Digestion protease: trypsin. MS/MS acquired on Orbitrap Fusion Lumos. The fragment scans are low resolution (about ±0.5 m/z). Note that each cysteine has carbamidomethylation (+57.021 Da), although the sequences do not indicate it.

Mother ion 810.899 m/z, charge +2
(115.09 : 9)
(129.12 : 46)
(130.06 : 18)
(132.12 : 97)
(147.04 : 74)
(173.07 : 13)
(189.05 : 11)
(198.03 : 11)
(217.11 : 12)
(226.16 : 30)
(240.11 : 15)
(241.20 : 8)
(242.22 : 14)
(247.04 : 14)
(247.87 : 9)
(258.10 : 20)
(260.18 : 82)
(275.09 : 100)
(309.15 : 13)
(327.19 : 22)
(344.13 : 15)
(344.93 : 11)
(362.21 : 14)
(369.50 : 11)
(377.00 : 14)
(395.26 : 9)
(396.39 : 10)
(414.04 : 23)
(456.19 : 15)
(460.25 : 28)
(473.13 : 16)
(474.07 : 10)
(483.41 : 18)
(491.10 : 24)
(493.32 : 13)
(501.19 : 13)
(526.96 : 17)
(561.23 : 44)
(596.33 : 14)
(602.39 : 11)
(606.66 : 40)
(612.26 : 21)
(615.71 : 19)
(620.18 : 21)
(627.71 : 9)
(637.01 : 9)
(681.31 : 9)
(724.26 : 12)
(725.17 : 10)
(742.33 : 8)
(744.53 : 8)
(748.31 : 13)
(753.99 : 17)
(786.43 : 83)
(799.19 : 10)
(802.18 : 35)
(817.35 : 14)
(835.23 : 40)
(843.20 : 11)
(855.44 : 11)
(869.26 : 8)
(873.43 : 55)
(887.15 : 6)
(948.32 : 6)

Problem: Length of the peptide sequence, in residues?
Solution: It has 14 residues.

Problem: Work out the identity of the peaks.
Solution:
129.12 → y1-H2O
147.04 → y1
242.22 → y2-H2O
247.04 → a2
258.10 → b2-NH3
260.18 → y2
275.09 → b2
344.13 → b3-H2O
460.25 → y4
473.13 → b4-H2O
491.10 → b4
561.23 → y5
620.18 → b5
748.31 → b6
753.99 → y13 2+
786.43 → y7
802.18 → precursor-H2O 2+
817.35 → b7-H2O
835.23 → b7
855.44 → y8-H2O
873.43 → y8

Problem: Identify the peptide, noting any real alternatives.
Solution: NCSEEKSPQTSILK
Confidence in the match: 0.99

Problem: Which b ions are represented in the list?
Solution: b2, b4, b5, b6 and b7.

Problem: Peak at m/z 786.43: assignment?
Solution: The peak at m/z 786.43 is assigned to y7, which represents the last 7 residues (PQTSILK), charge 1+.

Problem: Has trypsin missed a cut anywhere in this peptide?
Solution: 1, after K6.